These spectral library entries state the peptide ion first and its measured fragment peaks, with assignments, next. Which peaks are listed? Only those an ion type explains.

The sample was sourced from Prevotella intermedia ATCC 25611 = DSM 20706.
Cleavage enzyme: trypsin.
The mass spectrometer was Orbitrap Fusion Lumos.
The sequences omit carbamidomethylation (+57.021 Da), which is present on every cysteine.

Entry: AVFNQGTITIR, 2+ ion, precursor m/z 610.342
BEGIN PEAKS
86.096,50 = imm(L/I)
101.071,48 = imm(Q)
120.080,836 = imm(F)
143.118,633 = a2
171.113,386 = b2
175.119,232 = y1
215.139,42 = internal TI
219.149,47 = internal VF-CO
234.124,59 = internal FN-CO
243.109,78 = internal NQ
247.144,27 = internal VF
262.118,229 = internal FN
288.203,75 = y2
318.181,75 = b3
372.224,37 = y3-NH3
385.730,72 = y7-H2O++
389.251,299 = y3
390.177,60 = internal FNQ
432.224,50 = b4
451.756,25 = y8++
502.335,204 = y4
516.779,24 = y9-NH3++
543.257,25 = b5-NH3
560.282,30 = b5
603.382,162 = y5
642.393,38 = y6-H2O
660.404,1000 = y6
770.451,47 = y7-H2O
771.438,126 = y7-NH3
788.462,458 = y7
884.492,21 = y8-H2O
885.479,103 = y8-NH3
902.504,542 = y8
1032.548,112 = y9-NH3
1049.572,424 = y9
END PEAKS
Confidence: secure, 99%

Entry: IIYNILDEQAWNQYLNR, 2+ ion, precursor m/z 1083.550
BEGIN PEAKS
136.075,393 = imm(Y)
175.119,375 = y1
199.180,530 = a2
200.139,142 = internal NI-CO
227.175,614 = b2
228.134,218 = internal NI
250.119,109 = internal YN-CO
272.135,83 = y2-NH3
277.154,86 = internal IY
278.114,766 = internal YN
289.162,195 = y2
341.218,141 = internal NIL
390.240,152 = b3
391.198,584 = internal IYN
402.246,148 = y3
476.287,105 = a4
487.253,103 = b4-NH3
504.282,419 = b4
565.310,269 = y4
589.373,99 = a5
600.339,77 = b5-NH3
617.367,233 = b5
693.366,152 = y5
730.457,82 = b6
807.411,315 = y6
993.490,586 = y7
1064.527,528 = y8
1175.561,153 = y9-NH3
1192.587,347 = y9
1321.629,456 = y10
1419.627,103 = y11-NH3
1436.656,661 = y11
1531.726,84 = y12-H2O
1532.710,162 = y12-NH3
1549.740,1000 = y12
1662.827,125 = y13
1663.823,149 = y13 M+1
1776.878,111 = y14
1939.916,111 = y15
END PEAKS
Confidence: secure, 99%